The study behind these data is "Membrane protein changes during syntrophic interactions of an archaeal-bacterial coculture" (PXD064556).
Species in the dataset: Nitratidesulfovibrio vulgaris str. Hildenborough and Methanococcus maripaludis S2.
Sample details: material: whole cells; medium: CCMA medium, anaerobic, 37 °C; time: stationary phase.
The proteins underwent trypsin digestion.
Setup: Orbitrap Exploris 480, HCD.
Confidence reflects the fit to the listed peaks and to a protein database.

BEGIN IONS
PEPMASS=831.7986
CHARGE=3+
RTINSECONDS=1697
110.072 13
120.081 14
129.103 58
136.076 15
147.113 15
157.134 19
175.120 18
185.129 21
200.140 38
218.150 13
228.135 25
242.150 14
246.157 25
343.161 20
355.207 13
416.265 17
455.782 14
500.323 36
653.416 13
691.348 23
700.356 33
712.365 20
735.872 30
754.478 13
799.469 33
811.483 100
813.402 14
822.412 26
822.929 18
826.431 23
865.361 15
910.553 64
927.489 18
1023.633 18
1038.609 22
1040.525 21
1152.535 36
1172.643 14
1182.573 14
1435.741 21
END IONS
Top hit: LAEDQKLELETEALVGTGKIHAK
How sure: 0.90
Mods: none
Precursor mass error: +10.2 ppm
Matched intensity: 51%
Bonds covered: 10 of 22
Source protein: DNA-directed RNA polymerase subunit Rpo3 (rpoD, Q6LXM8)
Peaks accounted for: imm(H) at 110.072, y1-H2O at 129.103, y1 at 147.113, a2 at 157.134, b2 at 185.129, y2-H2O at 200.140, y2 at 218.150, y3 at 355.207, y9^2 at 455.782, y6 at 653.416, b12-H2O^2 at 691.348, b12^2 at 700.356, b13^2 at 735.872, y8 at 811.483, y9 at 910.553, b8 at 927.489, y10 at 1023.633